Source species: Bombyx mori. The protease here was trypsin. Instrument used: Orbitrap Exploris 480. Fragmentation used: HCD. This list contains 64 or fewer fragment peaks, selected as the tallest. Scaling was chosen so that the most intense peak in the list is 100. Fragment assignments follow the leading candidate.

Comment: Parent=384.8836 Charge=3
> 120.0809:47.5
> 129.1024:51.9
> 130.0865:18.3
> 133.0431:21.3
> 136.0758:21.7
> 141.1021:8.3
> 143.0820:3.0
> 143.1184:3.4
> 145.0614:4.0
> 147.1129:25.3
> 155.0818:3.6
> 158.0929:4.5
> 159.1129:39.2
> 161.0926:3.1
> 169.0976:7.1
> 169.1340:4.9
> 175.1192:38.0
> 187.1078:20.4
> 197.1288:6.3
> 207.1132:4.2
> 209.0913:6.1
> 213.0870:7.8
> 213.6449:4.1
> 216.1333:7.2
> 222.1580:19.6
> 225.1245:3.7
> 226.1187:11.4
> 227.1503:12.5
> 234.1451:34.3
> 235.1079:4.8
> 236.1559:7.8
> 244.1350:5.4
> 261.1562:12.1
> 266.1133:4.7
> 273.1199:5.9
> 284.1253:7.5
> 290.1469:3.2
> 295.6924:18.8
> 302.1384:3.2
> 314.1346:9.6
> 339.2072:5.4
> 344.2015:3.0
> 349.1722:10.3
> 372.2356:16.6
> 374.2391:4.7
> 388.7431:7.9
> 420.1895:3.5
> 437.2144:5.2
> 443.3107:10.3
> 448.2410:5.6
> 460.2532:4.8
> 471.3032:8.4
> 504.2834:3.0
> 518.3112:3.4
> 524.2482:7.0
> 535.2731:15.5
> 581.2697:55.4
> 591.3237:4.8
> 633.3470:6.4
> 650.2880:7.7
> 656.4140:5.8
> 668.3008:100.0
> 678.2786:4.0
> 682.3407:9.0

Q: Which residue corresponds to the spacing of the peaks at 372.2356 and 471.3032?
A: A gap of 99.0676 fits valine (V), residue mass 99.0684.

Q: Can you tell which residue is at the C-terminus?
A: Lysine, i.e. K.

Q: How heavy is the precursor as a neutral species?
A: 1151.629 Da, obtained as 3 × (m/z − 1.00728).

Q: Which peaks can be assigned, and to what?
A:
- y1 +K, 147.1129
- y2 +S, 234.1451
- y3 +D, 349.1722
- y4 +V, 448.2410
- y5 +S, 535.2731
- y6 +F, 682.3407
- b3 +RSK, 372.2356
- b4 +V, 471.3032
- b4^2, 236.1559
- b8^2, 460.2532
- y1-H2O, 129.1024
- y1-NH3, 130.0865
- y2-H2O, 216.1333
- b4-H2O^2, 227.1503
- b6-H2O^2, 344.2015
- a4, 443.3107
- Imm-F, 120.0809

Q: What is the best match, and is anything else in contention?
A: RSKVFSVDSK
Conf.: very high
Likely also present: VSGSFDR, charge 2, m/z 384.19; its peaks: y1 175.1192, b2 187.1078, y2 290.1469, y3 437.2144, y4 524.2482, y5 581.2697, y6 668.3008